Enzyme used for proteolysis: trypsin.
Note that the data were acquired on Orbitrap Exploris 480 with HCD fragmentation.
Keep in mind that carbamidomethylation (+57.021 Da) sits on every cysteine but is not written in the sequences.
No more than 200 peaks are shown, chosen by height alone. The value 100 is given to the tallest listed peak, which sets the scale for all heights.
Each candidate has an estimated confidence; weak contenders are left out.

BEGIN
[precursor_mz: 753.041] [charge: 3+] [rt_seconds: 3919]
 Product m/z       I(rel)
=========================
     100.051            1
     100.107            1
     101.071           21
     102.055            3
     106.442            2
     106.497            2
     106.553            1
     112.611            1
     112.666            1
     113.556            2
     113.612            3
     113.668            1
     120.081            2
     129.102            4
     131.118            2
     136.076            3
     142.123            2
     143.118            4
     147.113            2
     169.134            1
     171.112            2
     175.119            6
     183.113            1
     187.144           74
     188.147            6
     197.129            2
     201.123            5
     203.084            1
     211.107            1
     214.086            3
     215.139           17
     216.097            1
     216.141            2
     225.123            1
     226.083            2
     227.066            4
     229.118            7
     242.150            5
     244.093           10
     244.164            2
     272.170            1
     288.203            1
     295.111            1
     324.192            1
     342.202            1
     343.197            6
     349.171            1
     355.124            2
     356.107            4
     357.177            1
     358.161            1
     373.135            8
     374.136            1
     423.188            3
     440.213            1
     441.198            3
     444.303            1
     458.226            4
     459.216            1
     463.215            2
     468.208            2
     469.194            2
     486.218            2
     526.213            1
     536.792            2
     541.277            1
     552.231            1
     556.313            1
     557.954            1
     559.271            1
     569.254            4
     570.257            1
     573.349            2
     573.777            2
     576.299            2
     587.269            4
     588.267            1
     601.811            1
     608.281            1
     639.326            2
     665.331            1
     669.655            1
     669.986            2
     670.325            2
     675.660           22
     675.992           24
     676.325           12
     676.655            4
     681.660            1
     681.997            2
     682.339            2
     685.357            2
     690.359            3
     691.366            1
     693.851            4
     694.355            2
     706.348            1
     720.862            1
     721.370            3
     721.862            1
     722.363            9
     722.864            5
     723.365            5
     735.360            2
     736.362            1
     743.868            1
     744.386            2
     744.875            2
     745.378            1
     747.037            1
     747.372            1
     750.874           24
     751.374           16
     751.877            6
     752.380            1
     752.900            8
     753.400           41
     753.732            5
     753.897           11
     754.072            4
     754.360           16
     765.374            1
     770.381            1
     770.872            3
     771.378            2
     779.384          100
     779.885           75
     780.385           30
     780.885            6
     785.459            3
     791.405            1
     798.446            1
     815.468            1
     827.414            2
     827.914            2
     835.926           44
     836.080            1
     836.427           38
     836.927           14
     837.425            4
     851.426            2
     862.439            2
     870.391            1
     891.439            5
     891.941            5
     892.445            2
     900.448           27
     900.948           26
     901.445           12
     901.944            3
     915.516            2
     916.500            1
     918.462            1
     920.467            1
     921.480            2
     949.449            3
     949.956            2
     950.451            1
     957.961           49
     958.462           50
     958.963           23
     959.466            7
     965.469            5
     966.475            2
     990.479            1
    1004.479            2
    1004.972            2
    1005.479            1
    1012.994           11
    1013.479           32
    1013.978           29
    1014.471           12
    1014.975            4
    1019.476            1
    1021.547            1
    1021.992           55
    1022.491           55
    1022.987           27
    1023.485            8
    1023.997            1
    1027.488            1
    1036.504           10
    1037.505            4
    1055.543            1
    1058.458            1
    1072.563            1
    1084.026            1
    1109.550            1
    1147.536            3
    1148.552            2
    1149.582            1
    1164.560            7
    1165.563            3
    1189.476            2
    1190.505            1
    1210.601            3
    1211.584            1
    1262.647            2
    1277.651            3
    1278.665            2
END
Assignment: TIQDELGGGGQEQEIEELRR
Conf.: 99%
Modifications: none
Formula: C92H153N29O37
Share of listed intensity explained: 75%
Backbone bonds with an ion: 13 of 19
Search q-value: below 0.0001
Neutral mass: 2256.101 Da
Peak identities: 101.071 (imm(Q)), 102.055 (imm(E)), 143.118 (internal-LG-CO), 171.112 (internal-LG), 175.119 (y1), 187.144 (a2), 188.147 (a2 M+1), 197.129 (b2-H2O), 215.139 (b2), 216.097 (internal-QD-CO), 216.141 (b2 M+1), 242.150 (internal-IQ), 244.093 (internal-QD), 343.197 (b3), 355.124 (internal-QDE-H2O), 357.177 (internal-IQD), 358.161 (internal-DEL), 373.135 (internal-QDE), 374.136 (internal-QDE M+1), 440.213 (b4-H2O), 441.198 (b4-NH3), 444.303 (y3), 458.226 (b4), 486.218 (internal-IQDE), 536.792 (y8 2+), 559.271 (a5), 569.254 (b5-H2O), 570.257 (b5-H2O M+1), 573.349 (y4), 587.269 (b5), 588.267 (b5 M+1), 681.660 (y18 3+), 681.997 (y18 3+ M+1), 685.357 (y5-NH3), 693.851 (y11 2+), 694.355 (y11 2+ M+1), 722.363 (y12 2+), 722.864 (y12 2+ M+1), 723.365 (y12 2+ M+2), 747.037 (precursor-H2O 3+), 747.372 (precursor-H2O 3+ M+1), 750.874 (y13 2+), 751.374 (y13 2+ M+1), 751.877 (y13 2+ M+2), 752.380 (y13 2+ M+3), 770.381 (y14-H2O 2+), 770.872 (y14-NH3 2+), 771.378 (y14-NH3 2+ M+1), 779.384 (y14 2+), 779.885 (y14 2+ M+1), 780.385 (y14 2+ M+2), 780.885 (y14 2+ M+3), 798.446 (y6-NH3), 815.468 (y6), 827.414 (y15-NH3 2+), 827.914 (y15-NH3 2+ M+1), 835.926 (y15 2+), 836.427 (y15 2+ M+1), 836.927 (y15 2+ M+2), 837.425 (y15 2+ M+3), 891.439 (y16-H2O 2+), 891.941 (y16-H2O 2+ M+1), 892.445 (y16-H2O 2+ M+2), 900.448 (y16 2+), 900.948 (y16 2+ M+1), 901.445 (y16 2+ M+2), 901.944 (y16 2+ M+3), 949.449 (y17-NH3 2+), 949.956 (y17-NH3 2+ M+1), 950.451 (y17-NH3 2+ M+2), 957.961 (y17 2+), 958.462 (y17 2+ M+1), 958.963 (y17 2+ M+2), 959.466 (y17 2+ M+3), 1012.994 (y18-H2O 2+), 1013.479 (y18-NH3 2+), 1013.978 (y18-NH3 2+ M+1), 1014.471 (y18-NH3 2+ M+2), 1014.975 (y18-NH3 2+ M+3), 1021.992 (y18 2+), 1022.491 (y18 2+ M+1), 1022.987 (y18 2+ M+2), 1023.485 (y18 2+ M+3), 1055.543 (y8-NH3)